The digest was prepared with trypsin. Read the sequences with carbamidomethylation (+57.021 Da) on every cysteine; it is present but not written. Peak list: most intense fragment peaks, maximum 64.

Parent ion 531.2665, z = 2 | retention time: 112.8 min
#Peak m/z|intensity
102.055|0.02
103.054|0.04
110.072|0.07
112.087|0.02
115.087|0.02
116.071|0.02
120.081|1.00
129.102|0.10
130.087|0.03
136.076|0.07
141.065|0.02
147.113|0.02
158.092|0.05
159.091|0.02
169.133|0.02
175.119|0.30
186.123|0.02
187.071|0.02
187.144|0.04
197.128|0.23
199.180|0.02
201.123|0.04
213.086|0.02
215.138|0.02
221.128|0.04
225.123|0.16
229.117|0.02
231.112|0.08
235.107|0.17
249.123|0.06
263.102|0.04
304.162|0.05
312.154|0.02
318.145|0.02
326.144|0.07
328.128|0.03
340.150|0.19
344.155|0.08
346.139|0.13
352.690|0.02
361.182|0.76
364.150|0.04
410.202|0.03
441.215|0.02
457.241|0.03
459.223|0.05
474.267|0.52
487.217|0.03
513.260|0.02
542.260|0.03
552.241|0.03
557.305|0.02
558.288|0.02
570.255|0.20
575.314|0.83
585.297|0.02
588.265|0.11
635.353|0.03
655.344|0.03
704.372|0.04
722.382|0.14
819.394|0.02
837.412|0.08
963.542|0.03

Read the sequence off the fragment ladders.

The neutral mass calculated from the precursor m/z 531.2665 and charge 2+ is 1060.518 Da.

y series, read from the C-terminus, beginning at water plus a proton (19.018):
y1 175.119: +156.101 = R
y2 304.162: +129.043 = E
y3 361.182: +57.020 = G
y4 474.267: +113.085 = L/I
y5 575.314: +101.047 = T
y6 722.382: +147.068 = F
y7 837.412: +115.030 = D
End of the y ladder to MH+: 224.11 = an unread stretch

Series: b; read from: N-terminus; start: a proton (1.007):
b? 225.123: +224.116 = an unread stretch
b? 340.150: +115.027 = D
b? 487.217: +147.067 = F
b? 588.265: +101.048 = T

Putting the steps together: [224.116 Da]DFTLGER. This is not a full sequence. Leu and Ile weigh the same, so both are written L.

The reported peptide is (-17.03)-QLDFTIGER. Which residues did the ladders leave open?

Gap 224.116 -> (-17.03)-QL (224.116)
Total: 1060.519 Da calculated, 1060.518 Da from the precursor.

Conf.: confident, 99%
Matched peaks: 175.12 is y1 | 304.16 is y2 | 361.18 is y3 | 474.27 is y4 | 575.31 is y5 | 722.38 is y6 | 837.41 is y7 | 225.12 is b2 | 340.15 is b3 | 487.22 is b4 | 588.27 is b5 | 158.09 is y1-NH3 | 344.16 is y3-NH3 | 457.24 is y4-NH3 | 557.31 is y5-H2O | 558.29 is y5-NH3 | 704.37 is y6-H2O | 352.69 is y6-H2O^2 | 819.39 is y7-H2O | 410.20 is y7-H2O^2 | 570.26 is b5-H2O | 197.13 is a2 | 312.15 is a3 | 459.22 is a4 | 187.07 is GE internal | 187.14 is TI-CO internal | 201.12 is LD-CO internal | 215.14 is TI internal | 221.13 is FT-CO internal | 229.12 is LD internal | 231.11 is FT-H2O internal | 235.11 is DF-CO internal | 249.12 is FT internal | 263.10 is DF internal | 346.14 is DFT-H2O internal | 364.15 is DFT internal | 102.06 is imm E | 112.09 is imm R-NH3 | 120.08 is imm F